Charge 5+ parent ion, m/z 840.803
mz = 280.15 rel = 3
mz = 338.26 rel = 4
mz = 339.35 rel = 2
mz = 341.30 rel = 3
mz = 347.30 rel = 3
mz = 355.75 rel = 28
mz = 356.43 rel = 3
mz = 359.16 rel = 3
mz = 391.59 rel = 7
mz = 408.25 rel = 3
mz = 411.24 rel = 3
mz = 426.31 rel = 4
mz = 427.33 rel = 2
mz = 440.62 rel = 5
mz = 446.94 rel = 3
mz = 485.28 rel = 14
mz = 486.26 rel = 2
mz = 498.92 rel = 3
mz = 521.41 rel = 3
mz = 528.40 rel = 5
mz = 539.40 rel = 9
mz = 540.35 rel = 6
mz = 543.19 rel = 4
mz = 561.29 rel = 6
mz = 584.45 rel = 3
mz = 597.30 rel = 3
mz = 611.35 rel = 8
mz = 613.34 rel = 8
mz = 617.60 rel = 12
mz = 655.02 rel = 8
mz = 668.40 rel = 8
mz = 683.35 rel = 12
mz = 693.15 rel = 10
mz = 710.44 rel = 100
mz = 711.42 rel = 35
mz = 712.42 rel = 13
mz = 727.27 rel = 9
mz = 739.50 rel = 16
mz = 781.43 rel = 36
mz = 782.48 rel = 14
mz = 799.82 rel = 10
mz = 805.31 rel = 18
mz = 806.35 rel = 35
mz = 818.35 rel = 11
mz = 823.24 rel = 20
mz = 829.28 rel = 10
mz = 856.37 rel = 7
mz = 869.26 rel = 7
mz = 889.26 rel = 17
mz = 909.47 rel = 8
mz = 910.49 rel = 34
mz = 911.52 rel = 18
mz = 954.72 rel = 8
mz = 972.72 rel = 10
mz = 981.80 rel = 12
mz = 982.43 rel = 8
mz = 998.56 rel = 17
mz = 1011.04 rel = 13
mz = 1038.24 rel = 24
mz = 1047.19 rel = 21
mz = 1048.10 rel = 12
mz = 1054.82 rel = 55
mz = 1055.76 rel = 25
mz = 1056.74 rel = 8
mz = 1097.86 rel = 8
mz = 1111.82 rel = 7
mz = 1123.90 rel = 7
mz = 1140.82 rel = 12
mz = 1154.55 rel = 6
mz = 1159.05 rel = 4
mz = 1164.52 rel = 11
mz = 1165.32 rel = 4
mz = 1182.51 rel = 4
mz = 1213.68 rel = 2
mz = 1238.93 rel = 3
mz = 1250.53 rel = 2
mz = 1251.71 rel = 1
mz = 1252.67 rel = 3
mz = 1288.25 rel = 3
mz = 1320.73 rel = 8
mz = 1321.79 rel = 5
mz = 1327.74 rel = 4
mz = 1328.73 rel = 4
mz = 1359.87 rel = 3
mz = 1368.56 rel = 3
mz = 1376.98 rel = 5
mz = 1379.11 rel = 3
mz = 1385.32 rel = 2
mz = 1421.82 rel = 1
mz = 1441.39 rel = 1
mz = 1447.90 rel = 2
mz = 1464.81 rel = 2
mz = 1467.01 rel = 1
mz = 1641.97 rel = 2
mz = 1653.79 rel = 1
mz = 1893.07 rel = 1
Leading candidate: NPFN[Deamidated]KPNIETGENHNGQSISNEN[Deamidated]DVKPISIEAPQFYR
Confidence in the match: outside chance, 15%
Lower-ranked matches: NPFNKPN[Deamidated]IETGENHNGQSISNEN[Deamidated]DVKPISIEAPQFYR, outside chance, 15%; NPFN[Deamidated]KPNIETGENHNGQSISN[Deamidated]ENDVKPISIEAPQFYR, outside chance, 10%; NPFNKPN[Deamidated]IETGENHNGQSISN[Deamidated]ENDVKPISIEAPQFYR, outside chance, 10%
The peaks do not settle the modification site.
Neutral mass: 4198.979 Da
Ion assignments (best match):
- y_5, 710.44
- y_18++, 1054.82
- y_6, 781.43
- y_5 iso1, 711.42
- y_7, 910.49
- y_5++, 355.75
- b_19-H2O++, 1038.24
- b_19++, 1047.19
- y_7 iso1, 911.52
- y_6 iso1, 782.48
- y_3, 485.28
- y_17++, 1011.04
- b_31+++, 1140.82
- b_32+++, 1164.52
- y_11, 1320.73
- b_8-NH3, 909.47
- b_30+++, 1097.86
- y_4, 613.34
- y_20++, 1154.55
- b_9++, 528.40
- y_11 iso1, 1321.79
- y_2, 338.26
- b_3, 359.16
- y_3 iso1, 486.26
- b_11, 1213.68

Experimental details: The sample originates from Saccharomyces cerevisiae. Experimental condition: material: Snf2-GFP affinity purification; extract: GFP nanobody pull-down, in-gel trypsin digest. The digestion used trypsin. Measurements were performed with Orbitrap Fusion as the instrument. MS2 resolution: low (0.5 m/z tolerance).